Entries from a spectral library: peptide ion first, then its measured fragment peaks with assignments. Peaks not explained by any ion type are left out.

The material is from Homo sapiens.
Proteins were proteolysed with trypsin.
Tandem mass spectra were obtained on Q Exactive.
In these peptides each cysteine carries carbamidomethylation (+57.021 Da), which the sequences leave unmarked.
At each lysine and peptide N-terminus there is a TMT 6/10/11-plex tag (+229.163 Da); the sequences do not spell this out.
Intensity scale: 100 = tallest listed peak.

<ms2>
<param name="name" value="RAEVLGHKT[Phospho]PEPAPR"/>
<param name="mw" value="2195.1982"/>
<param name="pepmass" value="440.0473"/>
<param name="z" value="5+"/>
<productMz>110.071 141.102 158.092 169.097 175.119 193.639 199.108 220.634 227.103 230.170 255.145 272.172 293.679 326.182 331.532 343.211 399.755 423.235 428.266 450.619 496.796 551.293 569.328 586.351 666.356 668.394 685.418 838.497 855.525</productMz>
<rel>84 7 6 6 17 4 10 5 8 100 38 21 35 5 8 16 14 5 90 11 9 10 9 7 9 9 7 4 14</rel>
<annotation>"Imm-H" "int PA-28" "y1-17" "int PA" "y1" "b1^2" "int PE-28" "y4^2" "int PE" "tag ion" "y2-17" "y2" "b3^2" "y3-17" "b7^3" "y3" "b5^2" "y4-17" "b6^2" "b8^3" "b7^2" "y5-18" "b3-17" "b3" "y6" "b4-17" "b4" "b6-17" "b6"</annotation>
</ms2>
How sure: almost certain, 99%

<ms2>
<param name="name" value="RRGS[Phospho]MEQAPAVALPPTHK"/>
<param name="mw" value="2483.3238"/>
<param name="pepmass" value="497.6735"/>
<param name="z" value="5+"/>
<productMz>110.071 141.102 143.118 169.097 171.113 230.170 242.150 257.171 268.165 296.160 298.689 307.694 334.711 339.202 356.221 376.275 385.516 395.742 400.231 404.747 433.220 452.286 464.752 513.334 513.741 528.782 564.301 577.770 612.826 613.287 614.382 648.344 697.334 711.434 808.487</productMz>
<rel>19 20 11 29 20 30 13 34 17 4 4 11 21 15 35 48 5 5 8 100 5 4 26 29 20 36 17 30 6 19 22 7 5 43 37</rel>
<annotation>"Imm-H" "int AP-28" "int AV-28" "int AP" "int AV" "tag ion" "int AVA" "y2^2" "int PAV" "int PPT" "y3-18^2" "y3^2" "b4-98^2" "int APAV" "y4^2" "y1" "b7^3" "y5-18^2" "b5-98^2" "y5^2" "int PPTH" "y6-18^2" "b6-98^2" "y2" "b6^2" "b7-98^2" "b8-98^2" "b7^2" "b9-98^2" "b8^2" "y3" "b10-98^2" "b10^2" "y4" "y5"</annotation>
</ms2>
How sure: almost certain, 99%

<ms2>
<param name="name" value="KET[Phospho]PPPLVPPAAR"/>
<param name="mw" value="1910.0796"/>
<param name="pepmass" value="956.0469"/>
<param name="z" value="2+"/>
<productMz>175.119 195.112 230.170 240.134 266.149 308.196 337.186 397.218 405.249 407.264 414.245 494.270 504.317 511.298 559.433 587.427 602.378 602.879 610.365 688.473 716.468 799.506 820.502 896.559 997.590 1014.607 1015.610 1097.641 1098.651 1203.747 1204.753 1226.686</productMz>
<rel>21 8 61 6 5 4 9 8 7 11 6 26 12 49 16 34 4 5 5 9 17 100 6 6 4 76 96 5 5 4 6 4</rel>
<annotation>"y1" "int PP" "tag ion" "int PAA" "int PPA" "int PPL" "int PPAA" "y4-17" "int PPPL" "int PPLV" "y4" "y5-17" "int PPPLV" "y5" "a1" "b1" "b7-98^2" "b7-98^2 M+1" "y6" "a2" "b2" "b3-98" "y8" "b4-98" "y10-17" "y10" "y10 M+1" "y11-98" "y11-98 M+1" "b7-98" "b7-98 M+1" "y12-98"</annotation>
</ms2>
How sure: almost certain, 99%

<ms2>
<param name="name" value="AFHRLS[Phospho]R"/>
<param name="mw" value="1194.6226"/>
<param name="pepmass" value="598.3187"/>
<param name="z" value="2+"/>
<productMz>110.071 112.087 157.108 175.119 230.170 244.140 273.212 301.207 357.223 362.707 371.221 419.249 420.280 427.764 448.275 462.274 549.329 557.339 585.334 724.408 741.435 923.533</productMz>
<rel>38 24 12 32 78 14 20 32 14 46 37 11 12 8 33 14 100 12 18 19 13 9</rel>
<annotation>"Imm-H" "Imm-R-17" "y1-18" "y1" "tag ion" "y2-98" "a1" "b1" "y3-98" "b4-17^2" "b4^2" "b5-17^2" "a2" "b5^2" "b2" "b6-98^2" "p-98^2" "a3" "b3" "b4-17" "b4" "b6-98"</annotation>
</ms2>
How sure: almost certain, 99%